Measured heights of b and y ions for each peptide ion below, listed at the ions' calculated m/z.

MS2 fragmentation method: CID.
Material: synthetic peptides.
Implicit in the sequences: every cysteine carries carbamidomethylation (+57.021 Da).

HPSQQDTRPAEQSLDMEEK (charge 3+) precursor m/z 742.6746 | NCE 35
235.119|15 = b2
276.155|5 = y2
326.136|1 = y5++
347.151|1 = b6++
405.198|1 = y3
426.194|1 = y7++
450.210|1 = b4
475.726|1 = b8++
490.224|1 = y8++
524.252|1 = b9++
536.238|14 = y4
578.268|1 = b5
590.264|1 = y10++
624.292|1 = b11++
651.265|2 = y5
688.321|1 = b12++
693.295|16 = b6
716.840|4 = y12++
731.837|5 = b13++
764.349|1 = y6
767.364|100 = y13++
788.379|1 = b14++
794.343|1 = b7
845.893|7 = b15++
851.382|1 = y7
888.907|2 = y15++
911.413|1 = b16++
952.936|10 = y16++
975.934|10 = b17++
979.440|2 = y8
996.452|58 = y17++
1040.455|4 = b18++
1044.979|18 = y18++
1047.497|1 = b9
1108.483|1 = y9
1118.534|1 = b10
1247.576|1 = b11
1276.573|3 = y11
1533.721|1 = y13
1690.778|1 = b15

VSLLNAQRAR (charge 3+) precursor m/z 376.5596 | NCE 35
175.119|1 = y1
187.108|15 = b2
246.156|1 = y2
265.662|1 = y4++
300.192|2 = b3
301.180|8 = y5++
358.202|30 = y6++
402.257|1 = y3
413.276|3 = b4
414.744|28 = y7++
441.761|2 = b8++
471.286|100 = y8++
477.280|1 = b9++
514.802|75 = y9++
527.319|1 = b5
530.316|1 = y4
598.356|1 = b6
601.353|1 = y5
726.414|1 = b7
882.516|1 = b8

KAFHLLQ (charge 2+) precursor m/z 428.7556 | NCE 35
147.076|52 = y1
200.139|2 = b2
255.655|1 = y4++
260.160|25 = y2
299.179|4 = b5++
329.190|4 = y5++
347.208|10 = b3
355.721|18 = b6++
364.708|13 = y6++
373.245|10 = y3
484.267|24 = b4
510.303|15 = y4
597.351|32 = b5
657.372|7 = y5
710.435|100 = b6
728.409|21 = y6

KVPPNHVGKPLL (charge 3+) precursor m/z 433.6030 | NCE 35
132.102|1 = y1
163.115|1 = b3++
228.171|5 = b2
245.186|1 = y2
264.181|1 = y5++
313.715|1 = y6++
325.223|1 = b3
337.193|10 = b6++
342.239|3 = y3
382.245|3 = y7++
386.727|9 = b7++
415.238|3 = b8++
422.276|33 = b4
439.266|1 = y8++
479.285|2 = b9++
487.793|3 = y9++
527.355|31 = y5
527.811|31 = b10++
536.319|100 = b5
584.353|10 = b11++
585.853|22 = y11++
626.424|5 = y6
673.378|2 = b6
763.482|1 = y7
829.468|1 = b8
877.525|1 = y8
957.563|1 = b9
974.578|1 = y9
1071.631|1 = y10

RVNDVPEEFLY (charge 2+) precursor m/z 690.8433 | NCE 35
256.177|1 = b2
295.165|5 = y2
341.188|1 = b6++
370.220|1 = b3
405.709|1 = b7++
442.234|2 = y3
470.230|3 = b8++
485.247|3 = b4
543.764|43 = b9++
571.276|1 = y4
584.315|46 = b5
600.306|100 = b10++
681.368|3 = b6
700.319|1 = y5
797.372|37 = y6
810.410|2 = b7
896.440|1 = y7
939.453|10 = b8
1011.467|1 = y8
1086.521|19 = b9
1125.510|1 = y9
1199.605|3 = b10
1224.578|1 = y10

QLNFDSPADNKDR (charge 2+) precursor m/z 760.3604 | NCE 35
242.150|3 = b2
290.146|5 = y2
356.193|4 = b3
408.204|2 = y7++
418.241|4 = y3
451.720|15 = y8++
503.261|3 = b4
509.233|4 = y9++
532.284|56 = y4
582.768|10 = y10++
618.288|17 = b5
639.789|23 = y11++
647.311|9 = y5
673.305|1 = b12++
696.331|13 = y12++
705.320|6 = b6
718.348|8 = y6
802.373|1 = b7
815.401|49 = y7
873.410|2 = b8
902.433|100 = y8
988.437|15 = b9
1017.460|28 = y9
1102.480|2 = b10
1164.528|11 = y10
1230.575|1 = b11
1278.571|15 = y11
1345.602|7 = b12
1391.655|1 = y12